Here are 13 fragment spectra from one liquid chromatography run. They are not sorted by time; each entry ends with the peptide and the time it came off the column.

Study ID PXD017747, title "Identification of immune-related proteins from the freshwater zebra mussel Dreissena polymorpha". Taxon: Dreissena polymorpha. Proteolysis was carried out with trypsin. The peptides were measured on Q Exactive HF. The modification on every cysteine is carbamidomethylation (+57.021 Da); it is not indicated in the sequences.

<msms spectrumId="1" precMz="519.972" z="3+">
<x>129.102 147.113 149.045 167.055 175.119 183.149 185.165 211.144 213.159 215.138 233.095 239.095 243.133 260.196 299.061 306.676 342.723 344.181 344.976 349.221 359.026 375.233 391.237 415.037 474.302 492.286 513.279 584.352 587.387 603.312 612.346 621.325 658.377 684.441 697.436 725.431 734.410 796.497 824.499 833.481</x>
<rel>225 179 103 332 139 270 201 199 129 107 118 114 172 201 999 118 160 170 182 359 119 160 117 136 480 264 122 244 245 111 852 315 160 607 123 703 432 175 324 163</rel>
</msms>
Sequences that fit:
1) VLRNELVIETMLK (prob. 95%)
Assignments: b5 (612.35), b6 (725.43), y6 (734.41), b7 (824.50), y5 (621.33), y4 (492.29), a5 (584.35), y1-H2O (129.10), y2 (260.20), a2 (185.17), y1 (147.11), int. IET (344.18), y7 (833.48), b2 (213.16), a6 (697.44), int. LRNE (513.28), b5(2+) (306.68), y3 (391.24), y5-H2O (603.31)
RT: 67.9 min

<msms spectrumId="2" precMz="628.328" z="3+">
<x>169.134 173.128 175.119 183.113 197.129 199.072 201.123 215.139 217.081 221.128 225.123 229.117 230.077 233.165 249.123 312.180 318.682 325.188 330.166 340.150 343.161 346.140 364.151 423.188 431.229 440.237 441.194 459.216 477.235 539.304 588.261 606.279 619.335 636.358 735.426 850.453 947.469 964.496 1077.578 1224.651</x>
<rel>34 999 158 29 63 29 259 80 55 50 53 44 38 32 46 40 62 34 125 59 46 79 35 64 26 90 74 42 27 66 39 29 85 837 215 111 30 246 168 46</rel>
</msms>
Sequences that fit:
1) TVELDTFLNDVPVQHR (prob. 99%)
Assignments: a2 (173.13), y5 (636.36), b2 (201.12), y8 (964.50), y6 (735.43), y9 (1077.58), y1 (175.12), b3 (330.17), y7 (850.45), y3 (440.24), y5-NH3 (619.34), int. DTF-H2O (346.14), y4 (539.30), int. VP (197.13), y5(2+) (318.68), int. DT (217.08), int. TF-CO (221.13), y10 (1224.65), int. LND (343.16), int. TF (249.12), int. VE (229.12), y2 (312.18), int. ND (230.08), int. DTF (364.15), int. PVQ (325.19), int. VP-CO (169.13), y8-NH3 (947.47), b2-H2O (183.11), int. DT-H2O (199.07), int. LDTF (477.24)
RT: 75.4 min

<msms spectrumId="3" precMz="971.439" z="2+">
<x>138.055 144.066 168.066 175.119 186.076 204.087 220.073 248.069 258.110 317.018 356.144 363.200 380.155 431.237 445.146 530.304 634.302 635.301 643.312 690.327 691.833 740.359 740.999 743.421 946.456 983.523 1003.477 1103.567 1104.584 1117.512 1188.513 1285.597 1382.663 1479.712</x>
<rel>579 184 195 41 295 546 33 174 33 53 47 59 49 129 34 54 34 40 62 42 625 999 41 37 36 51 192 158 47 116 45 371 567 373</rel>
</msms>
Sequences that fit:
1) SCTNPPPANGGAQCVGQAR (prob. 99%)
Assignments: y15(2+) (740.36), y14(2+) (691.83), y14 (1382.66), y15 (1479.71), y13 (1285.60), y10 (1003.48), b2 (248.07), y4 (431.24), y11 (1117.51), y13(2+) (643.31), int. PPPA (363.20), y5 (530.30), y6 (690.33), y1 (175.12), y9 (946.46), b4-H2O (445.15), a2 (220.07)
RT: 26.3 min

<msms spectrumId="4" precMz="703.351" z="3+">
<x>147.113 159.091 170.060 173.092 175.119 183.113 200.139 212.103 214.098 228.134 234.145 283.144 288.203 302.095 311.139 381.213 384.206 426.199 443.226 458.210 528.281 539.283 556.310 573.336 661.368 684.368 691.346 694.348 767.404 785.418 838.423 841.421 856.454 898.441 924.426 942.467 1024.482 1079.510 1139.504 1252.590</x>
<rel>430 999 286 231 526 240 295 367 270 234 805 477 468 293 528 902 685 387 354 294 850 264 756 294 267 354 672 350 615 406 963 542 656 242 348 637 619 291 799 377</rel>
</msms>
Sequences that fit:
1) KAENIQTALDGEFYFFSK (prob. 99%)
Assignments: y6 (838.42), y3 (381.21), y4 (528.28), y2 (234.15), y9 (1139.50), b5 (556.31), b7-H2O(2+) (384.21), y5 (691.35), b8 (856.45), y8 (1024.48), b7-H2O (767.40), int. FY (311.14), int. FY-CO (283.14), y1 (147.11), b7 (785.42), b4-NH3 (426.20), y10 (1252.59), b6 (684.37), b4 (443.23), b2 (200.14), int. FYF (458.21), b5-NH3 (539.28), b2-NH3 (183.11), int. NI (228.13), int. TA (173.09)
RT: 78.5 min

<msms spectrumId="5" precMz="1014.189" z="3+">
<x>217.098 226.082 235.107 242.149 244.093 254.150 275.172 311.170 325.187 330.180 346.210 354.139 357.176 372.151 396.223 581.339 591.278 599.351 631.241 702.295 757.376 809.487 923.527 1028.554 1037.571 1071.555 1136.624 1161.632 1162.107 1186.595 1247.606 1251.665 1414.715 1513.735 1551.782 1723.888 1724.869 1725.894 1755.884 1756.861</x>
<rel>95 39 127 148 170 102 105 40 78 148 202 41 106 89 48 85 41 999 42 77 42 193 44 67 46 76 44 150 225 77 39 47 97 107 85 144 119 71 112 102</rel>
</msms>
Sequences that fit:
1) FSLQDQPGISLVGFHYDVNNPLPGVAAGK (prob. 99%)
Assignments: y7 (599.35), y4 (346.21), y9 (809.49), int. QD (244.09), y23(2+) (1161.63), b3-H2O (330.18), int. LQ (242.15), b2 (235.11), y17 (1755.88), int. LQD (357.18), y3 (275.17), int. PGV (254.15), y14 (1414.72), b2-H2O (217.10), int. QDQ (372.15), y15 (1551.78), int. NPL (325.19), b11 (1186.60), int. QPGI (396.22), y13 (1251.67), y11 (1037.57), y12 (1136.62), y10 (923.53), b5 (591.28)
RT: 81.6 min

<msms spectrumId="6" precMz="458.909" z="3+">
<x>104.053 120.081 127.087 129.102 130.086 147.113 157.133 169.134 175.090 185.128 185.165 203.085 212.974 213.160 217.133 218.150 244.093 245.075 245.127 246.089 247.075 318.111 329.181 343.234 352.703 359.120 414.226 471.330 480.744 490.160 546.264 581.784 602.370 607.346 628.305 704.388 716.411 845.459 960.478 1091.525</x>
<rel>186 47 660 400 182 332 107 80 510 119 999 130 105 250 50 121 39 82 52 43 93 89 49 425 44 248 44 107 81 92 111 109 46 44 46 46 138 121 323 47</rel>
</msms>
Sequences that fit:
1) VLAMDENMKPVK (prob. 99%)
Assignments: a2 (185.17), int. AM-CO (175.09), y3 (343.23), y1-H2O (129.10), y1 (147.11), y8 (960.48), b2 (213.16), int. DEN (359.12), M immonium (104.05), y1-NH3 (130.09), y6 (716.41), int. AM (203.09), y7 (845.46), int. LA (185.13), y9(2+) (546.26), y10(2+) (581.78), int. LA-CO (157.13), y4 (471.33), int. MD (247.08), int. MDEN (490.16), int. AMD (318.11), int. DE (245.08), y8(2+) (480.74), y9 (1091.53), y5 (602.37), y7-H2O(2+) (414.23), int. NM (246.09), int. EN (244.09)
RT: 40.2 min

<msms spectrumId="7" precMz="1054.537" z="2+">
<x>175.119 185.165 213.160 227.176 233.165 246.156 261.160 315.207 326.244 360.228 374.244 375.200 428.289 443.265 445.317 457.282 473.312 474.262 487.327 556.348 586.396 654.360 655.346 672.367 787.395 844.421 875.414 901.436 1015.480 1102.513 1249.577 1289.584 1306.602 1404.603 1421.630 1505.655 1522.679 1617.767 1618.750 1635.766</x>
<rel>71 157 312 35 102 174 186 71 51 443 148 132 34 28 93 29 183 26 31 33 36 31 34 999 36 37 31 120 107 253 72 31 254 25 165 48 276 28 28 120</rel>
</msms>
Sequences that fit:
1) VIFLLTDGFSNGGDPTVEAR (prob. 99%)
Assignments: y6 (672.37), b3 (360.23), b2 (213.16), y15 (1522.68), y13 (1306.60), y11 (1102.51), int. IF (261.16), b4 (473.31), y2 (246.16), y14 (1421.63), a2 (185.17), int. IFL (374.24), y3 (375.20), y9 (901.44), y16 (1635.77), y10 (1015.48), int. IF-CO (233.17), a4 (445.32), y12 (1249.58), y1 (175.12), y15-NH3 (1505.66), y8 (844.42), b5 (586.40), y7 (787.40), int. LL (227.18), y6-NH3 (655.35), y6-H2O (654.36), y13-NH3 (1289.58), int. IFLL (487.33), b16-NH3 (1617.77), y4 (474.26), y14-NH3 (1404.60)
RT: 82.8 min

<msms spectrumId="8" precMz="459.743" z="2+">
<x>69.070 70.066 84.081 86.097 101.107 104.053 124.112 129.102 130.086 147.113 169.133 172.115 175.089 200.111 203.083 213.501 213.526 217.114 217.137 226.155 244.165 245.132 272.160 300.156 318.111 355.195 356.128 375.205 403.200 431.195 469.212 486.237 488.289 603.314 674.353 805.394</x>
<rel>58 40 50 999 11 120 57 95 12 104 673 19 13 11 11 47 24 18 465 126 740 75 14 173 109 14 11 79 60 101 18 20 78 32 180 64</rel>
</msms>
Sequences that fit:
1) IMADLMPK (prob. 99%)
Assignments: L/I immonium (86.10), y2 (244.17), a2 (217.14), y6 (674.35), int. ADL (300.16), y2-H2O (226.16), M immonium (104.05), int. MAD (318.11), y1 (147.11), b4 (431.20), y1-H2O (129.10), y3 (375.21), y4 (488.29), b2 (245.13), y7 (805.39), y7(2+) (403.20), K-NH3 immonium (84.08), P immonium (70.07), y5 (603.31), int. MA-CO (175.09), y1-NH3 (130.09), K immonium (101.11), int. MA (203.08)
RT: 55.7 min

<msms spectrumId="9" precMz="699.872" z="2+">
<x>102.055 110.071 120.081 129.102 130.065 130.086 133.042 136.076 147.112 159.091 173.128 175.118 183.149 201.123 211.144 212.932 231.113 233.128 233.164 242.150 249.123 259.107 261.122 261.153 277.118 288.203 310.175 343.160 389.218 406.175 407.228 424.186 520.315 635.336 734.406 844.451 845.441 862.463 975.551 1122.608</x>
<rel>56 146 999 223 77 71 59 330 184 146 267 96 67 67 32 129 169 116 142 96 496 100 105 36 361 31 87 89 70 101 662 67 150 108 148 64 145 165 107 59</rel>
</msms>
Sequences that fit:
1) EFFIQVDLPYK (prob. 99%)
Assignments: F immonium (120.08), y3 (407.23), a2 (249.12), b2 (277.12), Y immonium (136.08), y1-H2O (129.10), y1 (147.11), y7 (862.46), y4 (520.32), y6 (734.41), y7-NH3 (845.44), int. PY-CO (233.13), y5 (635.34), y8 (975.55), int. PY (261.12), b3-H2O (406.18), b2-H2O (259.11), int. IQ (242.15), int. QVD (343.16), y2 (310.18), y1-NH3 (130.09), y3-H2O (389.22), int. LP-CO (183.15), b3 (424.19), y7-H2O (844.45), y9 (1122.61), a1 (102.06), int. LP (211.14)
RT: 81.9 min

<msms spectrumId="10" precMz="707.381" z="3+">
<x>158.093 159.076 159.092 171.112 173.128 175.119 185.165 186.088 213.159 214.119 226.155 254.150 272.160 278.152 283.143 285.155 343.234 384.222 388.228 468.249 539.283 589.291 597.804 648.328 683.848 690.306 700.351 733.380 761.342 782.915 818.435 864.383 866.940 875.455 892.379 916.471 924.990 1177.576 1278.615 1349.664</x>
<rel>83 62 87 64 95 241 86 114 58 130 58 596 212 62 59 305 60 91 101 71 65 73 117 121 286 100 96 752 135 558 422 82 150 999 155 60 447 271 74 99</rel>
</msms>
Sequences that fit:
1) ASIVNAVVATPFNRYENVR (prob. 99%)
Assignments: y15(2+) (875.46), y12(2+) (733.38), b3-H2O (254.15), y13(2+) (782.92), y16(2+) (924.99), y14(2+) (818.44), int. VNA (285.16), y11(2+) (683.85), y9-NH3 (1177.58), y1 (175.12), b3 (272.16), int. VN (214.12), y10(2+) (648.33), y9(2+) (597.80), int. NA (186.09), y3 (388.23), y11-NH3 (1349.66), int. VNAV (384.22), int. IV-CO (185.17), y1-NH3 (158.09), y10-NH3 (1278.62), y9-NH3(2+) (589.29), b5-NH3 (468.25), b6-NH3 (539.28), int. AV (171.11), b2 (159.08), y16-NH3(2+) (916.47), int. IV (213.16)
RT: 68.5 min

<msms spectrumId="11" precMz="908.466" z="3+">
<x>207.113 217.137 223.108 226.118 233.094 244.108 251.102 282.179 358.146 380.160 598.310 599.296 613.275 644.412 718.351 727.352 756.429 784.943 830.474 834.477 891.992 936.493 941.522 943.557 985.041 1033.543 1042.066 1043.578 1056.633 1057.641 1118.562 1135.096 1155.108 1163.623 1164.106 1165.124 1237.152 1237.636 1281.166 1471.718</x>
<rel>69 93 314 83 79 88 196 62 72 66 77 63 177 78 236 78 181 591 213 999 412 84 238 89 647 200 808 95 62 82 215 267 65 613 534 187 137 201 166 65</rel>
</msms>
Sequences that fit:
1) YSFGWNSVDVGPSRDIIGELVASVR (prob. 99%)
Assignments: y16(2+) (834.48), y20(2+) (1042.07), y19(2+) (985.04), y22(2+) (1163.62), y15(2+) (784.94), y17(2+) (891.99), a2 (223.11), y21(2+) (1135.10), y18(2+) (941.52), y8 (830.47), y20-NH3(2+) (1033.54), b2 (251.10), y14(2+) (756.43), y23(2+) (1237.15), y9 (943.56), int. GW (244.11), y10 13C (1057.64), b2-H2O (233.09), y6 (644.41), b3-H2O (380.16), y22-NH3(2+) (1155.11), y10 (1056.63)
RT: 87.7 min

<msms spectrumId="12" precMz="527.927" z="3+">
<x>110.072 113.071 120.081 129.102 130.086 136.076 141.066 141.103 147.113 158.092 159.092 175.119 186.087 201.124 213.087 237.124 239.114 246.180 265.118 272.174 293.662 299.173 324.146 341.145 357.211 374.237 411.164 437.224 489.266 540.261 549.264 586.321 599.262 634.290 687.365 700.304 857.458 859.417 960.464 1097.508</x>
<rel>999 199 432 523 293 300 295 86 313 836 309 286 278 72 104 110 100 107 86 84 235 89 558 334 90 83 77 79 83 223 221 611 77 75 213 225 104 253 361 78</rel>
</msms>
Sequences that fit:
1) NALWHTGDTPDQVK (prob. 99%)
Assignments: H immonium (110.07), a2 (158.09), y5 (586.32), int. WH (324.15), y1-H2O (129.10), y9 (960.46), int. PDQ (341.15), y1 (147.11), W immonium (159.09), y1-NH3 (130.09), b2 (186.09), y8 (859.42), y5(2+) (293.66), y10-H2O(2+) (540.26), y10(2+) (549.26), y6 (687.37), y2 (246.18), int. PD (213.09), int. HT (239.11), y3-NH3 (357.21), b3 (299.17), y3 (374.24), y4 (489.27), y10 (1097.51), int. HTGD (411.16)
RT: 41.5 min

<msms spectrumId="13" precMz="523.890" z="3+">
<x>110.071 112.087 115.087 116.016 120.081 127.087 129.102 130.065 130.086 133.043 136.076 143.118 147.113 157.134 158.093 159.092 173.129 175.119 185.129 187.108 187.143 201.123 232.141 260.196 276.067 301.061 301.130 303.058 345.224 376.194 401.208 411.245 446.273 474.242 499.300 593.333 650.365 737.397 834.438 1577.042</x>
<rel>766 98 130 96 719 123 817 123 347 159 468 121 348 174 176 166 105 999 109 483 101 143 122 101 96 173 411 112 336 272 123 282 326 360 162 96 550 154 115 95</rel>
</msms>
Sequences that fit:
1) YHCDCPSGFTLGR (prob. 99%)
Assignments: y1 (175.12), H immonium (110.07), F immonium (120.08), y6 (650.37), Y immonium (136.08), b2 (301.13), y3 (345.22), y4 (446.27), y1-NH3 (158.09), C(cam) immonium (133.04), y7 (737.40), y2 (232.14), y8 (834.44), R-NH3 immonium (112.09), int. CD (276.07), y5 (593.33)
RT: 42.9 min